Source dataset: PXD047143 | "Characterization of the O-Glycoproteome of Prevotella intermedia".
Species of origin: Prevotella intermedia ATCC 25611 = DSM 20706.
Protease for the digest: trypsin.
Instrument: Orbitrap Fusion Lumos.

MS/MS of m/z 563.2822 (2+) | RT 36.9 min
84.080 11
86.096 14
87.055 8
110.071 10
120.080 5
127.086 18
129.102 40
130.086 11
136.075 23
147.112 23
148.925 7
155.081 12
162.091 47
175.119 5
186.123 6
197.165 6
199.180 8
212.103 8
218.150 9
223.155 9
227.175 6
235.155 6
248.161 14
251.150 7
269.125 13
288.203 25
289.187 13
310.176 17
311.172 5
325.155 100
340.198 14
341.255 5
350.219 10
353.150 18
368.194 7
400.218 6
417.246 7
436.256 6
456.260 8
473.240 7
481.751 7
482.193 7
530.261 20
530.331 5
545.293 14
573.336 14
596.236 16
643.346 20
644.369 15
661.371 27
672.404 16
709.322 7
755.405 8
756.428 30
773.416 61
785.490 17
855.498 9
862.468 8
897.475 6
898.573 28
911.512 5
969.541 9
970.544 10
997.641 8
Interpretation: [+26.0157]-YYENIQAAK (likely, 80%)
Annotation:
y1 147.112
y2 218.150
y3 289.187
y4 417.246
y5 530.331
y6 644.369
y7 773.416
b2 353.150
b3 482.193
b4 596.236
b5 709.322
y1-H2O 129.102
y1-NH3 130.086
y4-NH3 400.218
y7-H2O 755.405
a1 162.091
a2 325.155
imm(K-NH3) 84.080
imm(L/I) 86.096
imm(N) 87.055
imm(Y) 136.075